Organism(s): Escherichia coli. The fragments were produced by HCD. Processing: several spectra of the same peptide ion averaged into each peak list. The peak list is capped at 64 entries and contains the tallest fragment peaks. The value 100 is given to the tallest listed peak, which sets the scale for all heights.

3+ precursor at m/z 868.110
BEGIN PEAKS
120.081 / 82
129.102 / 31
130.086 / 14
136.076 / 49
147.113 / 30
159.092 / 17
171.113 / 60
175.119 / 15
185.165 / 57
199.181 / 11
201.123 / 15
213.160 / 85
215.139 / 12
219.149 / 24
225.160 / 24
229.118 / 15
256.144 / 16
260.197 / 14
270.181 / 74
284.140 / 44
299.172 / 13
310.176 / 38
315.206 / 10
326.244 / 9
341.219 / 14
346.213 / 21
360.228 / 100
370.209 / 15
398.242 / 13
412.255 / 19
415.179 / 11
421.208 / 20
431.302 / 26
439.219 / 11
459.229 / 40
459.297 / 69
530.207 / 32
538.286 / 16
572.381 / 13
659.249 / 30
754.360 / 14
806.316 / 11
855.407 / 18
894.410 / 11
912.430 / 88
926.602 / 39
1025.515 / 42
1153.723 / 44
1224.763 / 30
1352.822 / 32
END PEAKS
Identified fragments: {"y1 +K": 147.113, "y2 +Y": 310.176, "y3 +E": 439.219, "y4 +V": 538.286, "y6 +TD": 754.360, "y7 +T": 855.407, "y8 +G": 912.430, "y9 +I": 1025.515, "b2 +IV": 213.160, "b3 +F": 360.228, "b4 +V": 459.297, "b5 +I": 572.381, "y1-H2O": 129.102, "y1-NH3": 130.086, "y3-H2O": 421.208, "a2": 185.165, "a4": 431.302, "internal IG": 171.113, "internal SI": 201.123, "internal VE": 229.118, "internal PW-CO": 256.144, "internal PW": 284.140, "internal VFV": 346.213, "internal PWM": 415.179, "internal PWMD": 530.207, "internal PWMDE": 659.249, "internal PWMDEF": 806.316, "imm F": 120.081, "imm Y": 136.076, "imm W": 159.092}
Putative peptide: IVFVIPWMDEFSIIGTTDVEYK (0.99)
Mods: none
Formula: C124H184N24O35S
Calculated mass: 2601.3077 Da
Bonds covered: 12 of 21
Organism: Escherichia coli